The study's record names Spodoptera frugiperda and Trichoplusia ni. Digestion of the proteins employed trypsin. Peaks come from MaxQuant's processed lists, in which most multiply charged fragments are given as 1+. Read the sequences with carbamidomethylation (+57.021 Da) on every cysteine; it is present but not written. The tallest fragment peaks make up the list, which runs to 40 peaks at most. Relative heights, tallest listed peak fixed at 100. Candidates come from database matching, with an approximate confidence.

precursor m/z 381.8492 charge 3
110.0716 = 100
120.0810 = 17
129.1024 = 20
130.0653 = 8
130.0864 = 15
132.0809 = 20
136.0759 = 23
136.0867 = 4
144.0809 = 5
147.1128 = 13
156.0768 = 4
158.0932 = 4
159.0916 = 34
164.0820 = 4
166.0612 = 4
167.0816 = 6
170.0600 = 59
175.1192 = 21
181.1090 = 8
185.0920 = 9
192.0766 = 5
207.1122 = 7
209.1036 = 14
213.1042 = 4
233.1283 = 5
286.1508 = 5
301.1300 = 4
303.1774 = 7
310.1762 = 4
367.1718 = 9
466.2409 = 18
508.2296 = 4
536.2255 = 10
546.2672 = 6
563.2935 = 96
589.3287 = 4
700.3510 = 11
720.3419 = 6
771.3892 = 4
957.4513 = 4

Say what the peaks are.
y1 +R at 175.1192, y2 +Q at 303.1774, y3 +Y at 466.2409, y4 +P at 563.2935, y5 +H at 700.3510, y6 +A at 771.3892, y8 +AD at 957.4513, y1-17 at 158.0932, y2-17 at 286.1508, y4-17 at 546.2672, int. AH-28 at 181.1090, int. AH at 209.1036, immonium H at 110.0716, immonium Y at 136.0759, immonium W at 159.0916

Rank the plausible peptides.
WADAHPYQR, probability 99%

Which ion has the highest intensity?
Ion: immonium H. m/z: 110.0716. Corresponds to the immonium ion of histidine.

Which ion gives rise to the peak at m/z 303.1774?
At m/z 303.1774 the ion is y2, which denotes the last 2 residues (QR), charge 1+.

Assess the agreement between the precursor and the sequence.
The computed m/z is 381.8492; the error is therefore 0.0 ppm.

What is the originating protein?
HECT-type E3 ubiquitin transferase (LOC118262707, A0A9R0CUZ7, Spodoptera frugiperda), residues 381 to 389 (other genes whose proteins hold it: 2).